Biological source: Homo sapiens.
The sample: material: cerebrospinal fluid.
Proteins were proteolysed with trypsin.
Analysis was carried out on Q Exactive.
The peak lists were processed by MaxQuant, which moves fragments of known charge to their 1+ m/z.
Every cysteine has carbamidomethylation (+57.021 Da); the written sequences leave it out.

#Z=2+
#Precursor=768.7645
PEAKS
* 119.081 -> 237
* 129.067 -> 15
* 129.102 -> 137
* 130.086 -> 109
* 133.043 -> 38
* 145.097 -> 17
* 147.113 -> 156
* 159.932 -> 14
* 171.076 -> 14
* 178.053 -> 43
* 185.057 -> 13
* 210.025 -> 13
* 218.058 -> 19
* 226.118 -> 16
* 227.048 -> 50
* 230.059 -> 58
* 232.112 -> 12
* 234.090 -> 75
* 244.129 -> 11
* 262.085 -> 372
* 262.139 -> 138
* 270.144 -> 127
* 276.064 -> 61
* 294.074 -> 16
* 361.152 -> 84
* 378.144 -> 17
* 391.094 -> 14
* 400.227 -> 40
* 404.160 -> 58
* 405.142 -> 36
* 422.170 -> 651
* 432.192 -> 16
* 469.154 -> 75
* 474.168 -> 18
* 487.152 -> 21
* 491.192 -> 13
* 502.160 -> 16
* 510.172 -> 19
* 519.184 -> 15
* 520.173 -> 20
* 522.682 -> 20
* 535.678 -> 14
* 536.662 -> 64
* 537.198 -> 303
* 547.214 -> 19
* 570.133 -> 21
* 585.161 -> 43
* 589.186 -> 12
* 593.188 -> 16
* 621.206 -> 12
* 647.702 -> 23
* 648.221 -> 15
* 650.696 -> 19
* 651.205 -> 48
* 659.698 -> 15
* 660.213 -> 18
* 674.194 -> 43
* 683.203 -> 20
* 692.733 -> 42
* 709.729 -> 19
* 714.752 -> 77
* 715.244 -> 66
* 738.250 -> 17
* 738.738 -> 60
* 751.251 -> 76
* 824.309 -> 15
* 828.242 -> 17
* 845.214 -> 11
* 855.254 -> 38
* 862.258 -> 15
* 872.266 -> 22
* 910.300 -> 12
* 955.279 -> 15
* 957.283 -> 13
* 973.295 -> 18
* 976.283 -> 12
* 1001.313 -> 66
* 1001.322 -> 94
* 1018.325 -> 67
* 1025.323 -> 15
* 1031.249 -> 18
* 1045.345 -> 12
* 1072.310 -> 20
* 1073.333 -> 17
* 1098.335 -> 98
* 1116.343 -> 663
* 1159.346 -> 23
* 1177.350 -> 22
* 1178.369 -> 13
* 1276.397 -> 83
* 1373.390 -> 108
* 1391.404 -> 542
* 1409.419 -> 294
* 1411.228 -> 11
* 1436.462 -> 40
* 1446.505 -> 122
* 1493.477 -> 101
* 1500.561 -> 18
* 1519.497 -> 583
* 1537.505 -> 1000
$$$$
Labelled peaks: 147.113 y1, 262.139 y2, 422.170 y3, 262.085 b2, 361.152 b3, 432.192 b4, 585.161 b5, 872.266 b8, 1001.322 b9, 129.102 y1-H2O, 130.086 y1-NH3, 244.129 y2-H2O, 404.160 y3-H2O, 405.142 y3-NH3, 519.184 y4-NH3, 648.221 y5-NH3, 1159.346 y10-NH3, 709.729 y12-NH3++, 1098.335 b10-NH3, 1373.390 b12-NH3, 234.090 a2, 133.043 imm. C(cam)
Plausible peptides:
* TCVADESAENCDK with a calcium ion in place of two protons (+37.947 Da) (unlocalised) (confidence 0.90)
Protein: Albumin (ALB, P02768); Protein's organism: Homo sapiens; Measured neutral mass: 1535.514 Da